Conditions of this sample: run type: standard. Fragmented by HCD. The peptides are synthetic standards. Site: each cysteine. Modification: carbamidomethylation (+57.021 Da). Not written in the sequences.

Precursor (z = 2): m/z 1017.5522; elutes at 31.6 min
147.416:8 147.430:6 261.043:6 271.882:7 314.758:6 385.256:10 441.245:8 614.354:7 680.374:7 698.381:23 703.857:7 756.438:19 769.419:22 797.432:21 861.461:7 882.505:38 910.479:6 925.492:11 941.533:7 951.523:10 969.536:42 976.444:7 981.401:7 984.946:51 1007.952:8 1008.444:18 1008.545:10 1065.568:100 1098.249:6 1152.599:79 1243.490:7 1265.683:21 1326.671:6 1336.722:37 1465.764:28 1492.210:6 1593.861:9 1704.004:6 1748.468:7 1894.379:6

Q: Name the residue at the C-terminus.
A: Residue: arginine (R).

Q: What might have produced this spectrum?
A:
- ALGAQKEAISPPDAASAAPLR - 99%

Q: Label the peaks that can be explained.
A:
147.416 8 ?
147.430 6 ?
261.043 6 ?
271.882 7 ?
314.758 6 ?
385.256 10 y3
441.245 8 b5
614.354 7 ?
680.374 7 b7-18
698.381 23 b7
703.857 7 ?
756.438 19 y8
769.419 22 b8
797.432 21 y16^2
861.461 7 y17^2
882.505 38 b9
910.479 6 ?
925.492 11 y19^2
941.533 7 ?
951.523 10 b10-18
969.536 42 b10
976.444 7 ?
981.401 7 ?
984.946 51 ?
1007.952 8 ?
1008.444 18 ?
1008.545 10 prec-18^2
1065.568 100 y11
1098.249 6 ?
1152.599 79 y12
1243.490 7 ?
1265.683 21 y13
1326.671 6 ?
1336.722 37 y14
1465.764 28 y15
1492.210 6 ?
1593.861 9 y16
1704.004 6 ?
1748.468 7 ?
1894.379 6 ?

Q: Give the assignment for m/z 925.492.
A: m/z 925.492 is due to y19^2, that is, the last 19 residues (GAQKEAISPPDAASAAPLR), charge 2+.

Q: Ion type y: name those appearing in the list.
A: y3, y8, y11, y12, y13, y14, y15, y16, y17 and y19.